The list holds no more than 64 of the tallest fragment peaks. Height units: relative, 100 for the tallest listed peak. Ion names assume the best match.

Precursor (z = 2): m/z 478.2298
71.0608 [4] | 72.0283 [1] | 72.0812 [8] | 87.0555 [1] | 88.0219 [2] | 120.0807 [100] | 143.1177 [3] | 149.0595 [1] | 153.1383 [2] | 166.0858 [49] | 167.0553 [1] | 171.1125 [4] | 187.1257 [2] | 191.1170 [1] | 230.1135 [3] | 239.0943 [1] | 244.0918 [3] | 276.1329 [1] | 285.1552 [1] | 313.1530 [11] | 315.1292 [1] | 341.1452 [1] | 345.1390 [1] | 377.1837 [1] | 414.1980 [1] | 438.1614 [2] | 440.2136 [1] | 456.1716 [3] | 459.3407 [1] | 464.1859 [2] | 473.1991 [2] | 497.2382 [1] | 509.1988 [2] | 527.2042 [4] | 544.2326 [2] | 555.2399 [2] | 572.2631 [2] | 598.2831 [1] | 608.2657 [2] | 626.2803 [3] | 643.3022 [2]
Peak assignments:
- 120.0807: F immonium
- 166.0858: y1
- 313.1530: y2
- 72.0812: V immonium
- 171.1125: b2
- 244.0918: int(NE)
- 626.2803: b7-NH3
- 143.1177: a2
- 230.1135: int(TGA)
- 643.3022: b7
- 555.2399: b6-NH3
- 572.2631: b6
- 285.1552: b3
- 497.2382: b5-H2O
- 315.1292: int(ANE)
- 414.1980: b4
- 87.0555: N immonium
- 377.1837: int(TGAF)
- 345.1390: int(NET)
- 276.1329: int(GAF)
Putative peptide: VANETGAFF [0.98]
Mods: none
Formula: C44H62N10O14
Calculated monoisotopic mass: 954.4447 Da
Precursor mass error: +0.4 ppm
Intensity explained: 84%
Backbone bonds with an ion: 6 of 8
Protein: Transitional endoplasmic reticulum ATPase (VCP, P55072)
Position in protein: 258-266
Organism: Homo sapiens
Measured neutral mass: 954.445 Da
Stretches of unproven order: V1-A2, T5-G6

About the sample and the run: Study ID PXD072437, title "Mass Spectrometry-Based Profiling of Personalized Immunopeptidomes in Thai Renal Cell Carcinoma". Organism(s): Homo sapiens. Immunopeptidomes of renal cell carcinoma tumours from 13 patients were profiled to find tumour-specific HLA class I ligands and neoantigens. Patient exome sequencing gave personalised protein databases. Peptides were identified by database search and de novo sequencing, and each tumour's peptides were fractionated and run as a fraction series. The sample: material: kidney tumour tissue; clinical group: renal cell carcinoma; extract: HLA class I immunopeptides (W6/32 immunoprecipitation); fraction: 4. The peptides under study were measured in the absence of a protease digestion step. Instrument | Q Exactive HF.